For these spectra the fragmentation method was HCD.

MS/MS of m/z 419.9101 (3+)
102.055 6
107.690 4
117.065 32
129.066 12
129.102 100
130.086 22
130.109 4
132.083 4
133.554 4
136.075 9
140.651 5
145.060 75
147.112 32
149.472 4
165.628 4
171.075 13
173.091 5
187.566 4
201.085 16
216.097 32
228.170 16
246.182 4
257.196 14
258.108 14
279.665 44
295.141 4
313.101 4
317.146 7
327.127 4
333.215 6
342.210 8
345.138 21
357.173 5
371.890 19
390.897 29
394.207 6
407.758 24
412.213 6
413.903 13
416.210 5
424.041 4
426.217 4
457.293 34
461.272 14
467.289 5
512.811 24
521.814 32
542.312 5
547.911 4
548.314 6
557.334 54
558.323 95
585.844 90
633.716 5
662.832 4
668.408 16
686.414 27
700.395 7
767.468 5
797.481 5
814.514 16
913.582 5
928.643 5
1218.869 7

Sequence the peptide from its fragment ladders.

For the precursor at m/z 419.9101 in charge state 3+, the neutral mass is 1256.708 Da.

y ladder, read from the C-terminal end, beginning with water plus a proton (19.018):
y1 147.112: +128.094 = K
y2 246.182: +99.070 = V
y3 333.215: +87.033 = S
y ion 461.272: +128.057 = a gap that fits Q, or A + G (order open)
y ion 558.323: +97.051 = P
y ion 686.414: +128.091 = K
y ion 814.514: +128.100 = K
y ion 913.582: +99.068 = V
Remainder from the last y ion to MH+: 344.13 = an unread stretch

The b series goes from the N-terminus, and its starting value is a proton (1.007):
b2 145.060: +144.053 = a gap that fits G + S (order open)
b3 216.097: +71.037 = A
b4 345.138: +129.041 = E
b ion 700.395: +355.257 = an unread stretch

Reading, N- to C-terminus: [144.053 Da]AEVKKP[128.057 Da]SVK (unresolved stretches are given as masses).

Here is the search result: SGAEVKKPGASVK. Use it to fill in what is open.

The gap of 144.053 is SG, calculated 144.053.
The gap of 128.057 is GA, calculated 128.059.
Calculated mass 1256.709 Da; observed 1256.708 Da.

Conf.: 0.99
Fragment ions:
102.055: immonium E
117.065: a2
129.066: internal-GA
129.102: y1-H2O
130.086: y1-NH3
145.060: b2
147.112: y1
173.091: internal-AE-CO
201.085: internal-AE
216.097: b3
228.170: y2-H2O
246.182: y2
257.196: internal-KK
258.108: internal-GAE
279.665: y6++
317.146: a4
327.127: b4-H2O
333.215: y3
345.138: b4
357.173: internal-GAEV
371.890: y11+++
390.897: y12+++
407.758: y8++
413.903: parent-H2O+++
457.293: y9++
461.272: y5
512.811: y10-H2O++
521.814: y10++
557.334: y11++
558.323: y6
585.844: y12++
668.408: y7-H2O
686.414: y7
700.395: b7
797.481: y8-NH3
814.514: y8
913.582: y9